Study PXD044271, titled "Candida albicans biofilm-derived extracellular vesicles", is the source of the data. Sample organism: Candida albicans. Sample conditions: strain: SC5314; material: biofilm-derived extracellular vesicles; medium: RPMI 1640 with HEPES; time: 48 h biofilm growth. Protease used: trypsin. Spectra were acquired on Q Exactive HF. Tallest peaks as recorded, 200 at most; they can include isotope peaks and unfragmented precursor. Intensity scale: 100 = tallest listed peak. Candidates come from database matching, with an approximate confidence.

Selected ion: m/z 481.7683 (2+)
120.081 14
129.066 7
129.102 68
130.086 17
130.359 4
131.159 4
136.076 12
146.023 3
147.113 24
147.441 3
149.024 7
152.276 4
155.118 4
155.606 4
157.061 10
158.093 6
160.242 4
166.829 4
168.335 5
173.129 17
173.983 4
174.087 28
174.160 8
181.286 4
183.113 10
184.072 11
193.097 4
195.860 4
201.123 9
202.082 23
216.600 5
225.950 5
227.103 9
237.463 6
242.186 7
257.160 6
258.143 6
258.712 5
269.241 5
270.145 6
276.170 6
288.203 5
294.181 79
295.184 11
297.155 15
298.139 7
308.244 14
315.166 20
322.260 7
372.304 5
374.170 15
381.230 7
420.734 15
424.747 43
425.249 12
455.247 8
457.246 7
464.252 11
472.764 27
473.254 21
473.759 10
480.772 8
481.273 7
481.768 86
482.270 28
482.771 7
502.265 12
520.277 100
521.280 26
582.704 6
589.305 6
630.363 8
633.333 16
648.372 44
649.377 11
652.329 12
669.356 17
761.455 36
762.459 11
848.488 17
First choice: NSLKPEFK
Match confidence: 99%
PTMs: none
Elemental formula: C44H71N11O13
Matched intensity: 78%
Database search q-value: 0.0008
Protein's organism: Candida albicans
Measured neutral mass: 961.522 Da
Identified fragments: [(520.277, "y4"), (481.768, "precursor^2+"), (294.181, "y2"), (129.102, "y1-H2O"), (648.372, "y5"), (424.747, "y7^2+"), (761.455, "y6"), (174.087, "a2"), (482.270, "precursor^2+ 13C"), (472.764, "precursor-H2O^2+"), (521.280, "y4 13C"), (147.113, "y1"), (202.082, "b2"), (473.254, "precursor-NH3^2+"), (315.166, "b3"), (173.129, "internal SL-CO"), (130.086, "y1-NH3"), (848.488, "y7"), (669.356, "b6"), (374.170, "internal PEF"), (297.155, "b3-H2O"), (120.081, "imm. F"), (502.265, "y4-H2O"), (652.329, "b6-NH3"), (425.249, "y7^2+ 13C"), (762.459, "y6 13C"), (295.184, "y2 13C"), (184.072, "b2-H2O"), (649.377, "y5 13C"), (183.113, "internal SL-H2O"), (473.759, "precursor-NH3^2+ 13C"), (227.103, "internal PE"), (201.123, "internal SL"), (630.363, "y5-H2O"), (482.771, "precursor^2+ 13C2"), (298.139, "b3-NH3"), (242.186, "internal LK"), (381.230, "y6^2+"), (276.170, "y2-H2O")]